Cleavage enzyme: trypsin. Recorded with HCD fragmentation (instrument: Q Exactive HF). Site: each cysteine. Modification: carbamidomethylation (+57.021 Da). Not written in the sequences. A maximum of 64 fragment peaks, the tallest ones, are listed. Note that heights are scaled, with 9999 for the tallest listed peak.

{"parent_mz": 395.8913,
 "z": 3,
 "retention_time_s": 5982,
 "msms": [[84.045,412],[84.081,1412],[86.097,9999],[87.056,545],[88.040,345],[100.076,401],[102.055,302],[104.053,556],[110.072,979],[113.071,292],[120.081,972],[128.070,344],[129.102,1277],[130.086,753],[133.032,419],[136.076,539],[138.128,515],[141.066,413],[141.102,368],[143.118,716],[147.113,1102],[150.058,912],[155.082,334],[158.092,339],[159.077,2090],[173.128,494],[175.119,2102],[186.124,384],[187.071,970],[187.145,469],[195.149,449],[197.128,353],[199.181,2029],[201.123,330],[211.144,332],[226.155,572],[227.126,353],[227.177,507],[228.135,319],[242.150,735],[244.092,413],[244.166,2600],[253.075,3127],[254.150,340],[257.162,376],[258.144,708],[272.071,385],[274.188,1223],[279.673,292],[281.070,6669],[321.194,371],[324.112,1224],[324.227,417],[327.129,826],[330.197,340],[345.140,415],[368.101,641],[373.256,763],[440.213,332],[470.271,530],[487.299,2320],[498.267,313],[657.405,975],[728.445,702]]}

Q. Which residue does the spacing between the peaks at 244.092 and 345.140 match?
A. A difference of 101.048 is observed; it matches threonine (T), residue mass 101.048.

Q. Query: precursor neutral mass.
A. 1184.652 Da, found by subtracting 1.00728 from the m/z and multiplying the difference by 3.

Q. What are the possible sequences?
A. DAGTIAGLNVVR
P(correct): 99%

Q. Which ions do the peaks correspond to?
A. imm(L/I) (86.097); imm(N) (87.056); a1 (88.040); y1-NH3 (158.092); a2 (159.077); y1 (175.119); b2 (187.071); internal IAG (242.150); b3 (244.092); y2-NH3 (257.162); y2 (274.188); b4-H2O (327.129); b4 (345.140); y3 (373.256); b5-H2O (440.213); y4-NH3 (470.271); y4 (487.299); y6 (657.405); y7 (728.445)

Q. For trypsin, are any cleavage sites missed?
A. No missed cleavages.